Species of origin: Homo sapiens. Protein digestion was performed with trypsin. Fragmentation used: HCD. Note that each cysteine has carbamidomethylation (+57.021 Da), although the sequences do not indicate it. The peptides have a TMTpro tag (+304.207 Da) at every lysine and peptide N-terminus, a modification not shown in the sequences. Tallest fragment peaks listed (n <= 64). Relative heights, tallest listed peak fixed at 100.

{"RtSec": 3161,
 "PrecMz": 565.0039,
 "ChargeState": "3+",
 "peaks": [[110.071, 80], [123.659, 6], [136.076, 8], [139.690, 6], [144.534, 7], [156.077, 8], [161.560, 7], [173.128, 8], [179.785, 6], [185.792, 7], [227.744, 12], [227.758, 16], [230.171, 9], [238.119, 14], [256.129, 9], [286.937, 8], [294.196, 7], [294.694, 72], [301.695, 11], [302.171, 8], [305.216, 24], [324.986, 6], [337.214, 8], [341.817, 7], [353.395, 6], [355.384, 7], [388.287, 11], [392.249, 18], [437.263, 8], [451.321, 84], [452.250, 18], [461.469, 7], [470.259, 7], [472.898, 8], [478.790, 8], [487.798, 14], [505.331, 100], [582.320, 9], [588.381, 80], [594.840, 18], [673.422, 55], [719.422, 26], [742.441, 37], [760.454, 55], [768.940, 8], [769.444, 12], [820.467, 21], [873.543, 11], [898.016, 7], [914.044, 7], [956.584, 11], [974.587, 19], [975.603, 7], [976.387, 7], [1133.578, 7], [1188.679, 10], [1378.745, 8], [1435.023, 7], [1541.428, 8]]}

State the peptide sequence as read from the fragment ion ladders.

A precursor at m/z 565.0039 with charge 3+ means a neutral mass of 1691.990 Da.

y series, C-terminal end first, starting from the mass of water plus a proton (19.018):
y1 451.321: +432.303 = K(+304.21)
y2 588.381: +137.060 = H
y3 719.422: +131.041 = M
y4 820.467: +101.045 = T
y? 1188.679: +368.212 = a gap that this step does not resolve
Remainder from the last y ion to MH+: 504.32 = a gap (could be L/I + S, or T + V, after taking off the terminal +304.21, in either order)

b-ion ladder, read starting at the N-terminus, from a single proton (1.007):
b1 392.249: +391.242 = S with the terminal +304.21
b2 505.331: +113.082 = L/I
b4 673.422: +168.091 = a gap (could be A + P, in either order)
b5 760.454: +87.032 = S
b6 873.543: +113.089 = L/I
b7 974.587: +101.044 = T
Mass difference, last b ion to MH+ minus H2O: 700.40 = a gap that this step does not resolve

Reading, N- to C-terminus: SL[168.091]SLTMHK (unresolved stretches are given as masses). L stands for leucine or isoleucine, which have the same mass.

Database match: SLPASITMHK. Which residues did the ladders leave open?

The gap of 168.091 is PA, calculated 168.090.
The whole peptide comes to 1691.989 Da, against 1691.990 measured.

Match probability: 0.99
Annotation: [(451.321, "y1"), (588.381, "y2"), (294.694, "y2^2"), (719.422, "y3"), (820.467, "y4"), (1188.679, "y8"), (594.840, "y8^2"), (392.249, "b1"), (505.331, "b2"), (673.422, "b4"), (760.454, "b5"), (873.543, "b6"), (974.587, "b7"), (742.441, "b5-18"), (956.584, "b7-18"), (238.119, "internal-PAS-18"), (256.129, "internal-PAS"), (302.171, "internal-SIT"), (470.259, "internal-PASIT"), (110.071, "imm. H"), (305.216, "tag ion")]